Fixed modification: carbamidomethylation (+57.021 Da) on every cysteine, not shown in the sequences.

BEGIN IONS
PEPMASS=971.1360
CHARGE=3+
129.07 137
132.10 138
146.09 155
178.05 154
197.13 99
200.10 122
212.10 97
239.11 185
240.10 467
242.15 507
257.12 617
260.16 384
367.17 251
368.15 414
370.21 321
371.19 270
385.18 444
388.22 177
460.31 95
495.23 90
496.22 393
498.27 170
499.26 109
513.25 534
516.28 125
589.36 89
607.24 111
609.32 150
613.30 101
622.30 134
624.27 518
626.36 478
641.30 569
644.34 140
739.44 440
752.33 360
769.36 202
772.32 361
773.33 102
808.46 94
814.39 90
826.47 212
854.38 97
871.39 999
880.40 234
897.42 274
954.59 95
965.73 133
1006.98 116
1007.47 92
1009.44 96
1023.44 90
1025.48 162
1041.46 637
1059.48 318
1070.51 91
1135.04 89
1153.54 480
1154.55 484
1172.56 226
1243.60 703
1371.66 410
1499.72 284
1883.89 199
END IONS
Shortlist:
1. TQHEEFVTSLAQQQQQQQQQQQQL 0.99
Theoretical neutral mass: 2910.3856 Da; Share of listed intensity explained: 58%; Bonds covered: 17 of 23; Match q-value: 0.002; From protein: Calcium homeostasis endoplasmic reticulum protein (CHERP, Q8IWX8); Species: Homo sapiens; Neutral mass: 2910.386 Da; Order not shown by the fragments: T1-H3, E5-F6, T8-S9
Peak assignments:
132.10  y_1
200.10  int(AQ)
212.10  b_2-H2O
240.10  b_4-NH3 2+
242.15  y_2-H2O
257.12  int(QQ)
260.16  y_2
367.17  b_3
370.21  y_3-H2O
371.19  y_3-NH3
385.18  int(QQQ)
388.22  y_3
496.22  b_4
499.26  y_4-NH3
516.28  y_4
607.24  b_5-H2O
613.30  b_11-H2O 2+
622.30  b_11 2+
644.34  y_5
772.32  b_6
814.39  b_14 2+
854.38  b_7-NH3
871.39  b_7
1041.46  b_9-H2O
1059.48  b_9
1070.51  b_18 2+
1154.55  b_10-H2O
1172.56  b_10
1243.60  b_11
1371.66  b_12
1499.72  b_13
1883.89  b_16

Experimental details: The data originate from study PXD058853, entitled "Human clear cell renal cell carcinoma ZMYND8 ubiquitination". This sample is of Homo sapiens origin. Sample conditions: strain: HEK293T; material: cell lysate immunoprecipitate; genotype: overexpression of tagged ZMYND8, ubiquitin and SPOP. The peptides result from digestion with trypsin. The mass spectrometer used for acquisition was LTQ Orbitrap Elite. Fragments with a clear isotope pattern were recalculated as singly charged ions.